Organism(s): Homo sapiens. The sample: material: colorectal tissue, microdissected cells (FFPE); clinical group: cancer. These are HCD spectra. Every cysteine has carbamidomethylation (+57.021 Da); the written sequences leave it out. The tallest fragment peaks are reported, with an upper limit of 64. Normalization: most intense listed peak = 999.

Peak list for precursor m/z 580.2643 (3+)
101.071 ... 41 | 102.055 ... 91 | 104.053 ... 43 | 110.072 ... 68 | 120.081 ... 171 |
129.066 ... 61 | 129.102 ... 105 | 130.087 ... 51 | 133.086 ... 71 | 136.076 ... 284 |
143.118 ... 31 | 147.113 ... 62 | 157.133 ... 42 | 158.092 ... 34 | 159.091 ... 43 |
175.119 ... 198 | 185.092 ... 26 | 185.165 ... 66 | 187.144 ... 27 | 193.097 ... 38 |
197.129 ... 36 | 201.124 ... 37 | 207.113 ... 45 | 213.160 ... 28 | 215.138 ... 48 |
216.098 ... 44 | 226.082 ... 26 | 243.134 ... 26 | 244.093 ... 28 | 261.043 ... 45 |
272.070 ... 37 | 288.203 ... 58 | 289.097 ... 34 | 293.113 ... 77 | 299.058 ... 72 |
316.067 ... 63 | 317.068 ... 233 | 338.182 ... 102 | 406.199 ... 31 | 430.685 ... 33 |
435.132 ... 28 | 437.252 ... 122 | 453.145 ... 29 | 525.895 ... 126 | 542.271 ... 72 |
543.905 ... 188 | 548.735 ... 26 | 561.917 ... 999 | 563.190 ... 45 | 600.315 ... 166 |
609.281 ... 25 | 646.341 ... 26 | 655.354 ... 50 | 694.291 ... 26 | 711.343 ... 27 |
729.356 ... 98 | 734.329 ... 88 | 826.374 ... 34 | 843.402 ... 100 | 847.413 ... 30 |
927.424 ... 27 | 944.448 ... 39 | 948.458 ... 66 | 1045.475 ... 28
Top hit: QCYELTTNEYVYR (0.99)
Modified residues: only the fixed ones; Monoisotopic mass: 1737.7668 Da; Intensity explained: 31%; Bond coverage: 9 of 12; Measured neutral mass: 1737.771 Da; Residues the ladder does not order: Q1-C2, Y3-L5
Ion assignments: 175.119 = y1 +R; 338.182 = y2 +Y; 437.252 = y3 +V; 600.315 = y4 +Y; 729.356 = y5 +E; 843.402 = y6 +N; 944.448 = y7 +T; 289.097 = b2 +QC; 694.291 = b5 +YEL; 158.092 = y1-NH3; 711.343 = y5-H2O; 826.374 = y6-NH3; 927.424 = y7-NH3; 272.070 = b2-NH3; 435.132 = b3-NH3; 563.190 = b4-H2O; 101.071 = a1; 406.199 = internal YEL; 453.145 = internal CYE; 102.055 = Imm-E; 136.076 = Imm-Y